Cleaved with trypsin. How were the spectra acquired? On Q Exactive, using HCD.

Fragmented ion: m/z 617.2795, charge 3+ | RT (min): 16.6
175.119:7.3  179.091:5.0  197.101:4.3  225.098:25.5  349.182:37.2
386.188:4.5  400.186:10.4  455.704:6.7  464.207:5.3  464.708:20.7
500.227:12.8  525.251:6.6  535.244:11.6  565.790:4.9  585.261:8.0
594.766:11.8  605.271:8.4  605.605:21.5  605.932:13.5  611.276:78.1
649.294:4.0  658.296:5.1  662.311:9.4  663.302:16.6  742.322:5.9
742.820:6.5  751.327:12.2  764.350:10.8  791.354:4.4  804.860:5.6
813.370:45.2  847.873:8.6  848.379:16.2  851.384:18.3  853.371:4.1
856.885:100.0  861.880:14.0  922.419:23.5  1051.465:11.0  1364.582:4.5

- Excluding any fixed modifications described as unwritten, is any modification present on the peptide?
  No modification to report.

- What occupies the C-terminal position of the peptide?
  R, that is, arginine.

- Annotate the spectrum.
  y16 2+ at 856.885 | p-H2O 3+ at 611.276 | y15 2+ at 813.370 | y3 at 349.182 | b2 at 225.098 | y9 at 922.419 | b8 2+ at 464.708 | y8 at 851.384 | y6 at 663.302 | y16-NH3 2+ at 848.379 | b9 2+ at 500.227 | b14 2+ at 751.327 | y11 2+ at 594.766 | y5 at 535.244 | y10 at 1051.465 | y7 at 764.350 | b7 2+ at 400.186 | b6 at 662.311 | y16-H2O 2+ at 847.873 | b11-H2O 2+ at 585.261 | y1 at 175.119 | b8-H2O 2+ at 455.704 | b5 at 525.251 | b14-NH3 2+ at 742.820 | b14-H2O 2+ at 742.322 | y15-NH3 2+ at 804.860 | y4 at 464.207 | b12 2+ at 658.296 | a2 at 197.101 | b12-H2O 2+ at 649.294

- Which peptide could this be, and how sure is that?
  {"HSGSRHHEASTQADSSR": "almost certain"}

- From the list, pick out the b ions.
  b2, b5, b6, b7, b8, b9, b12 and b14.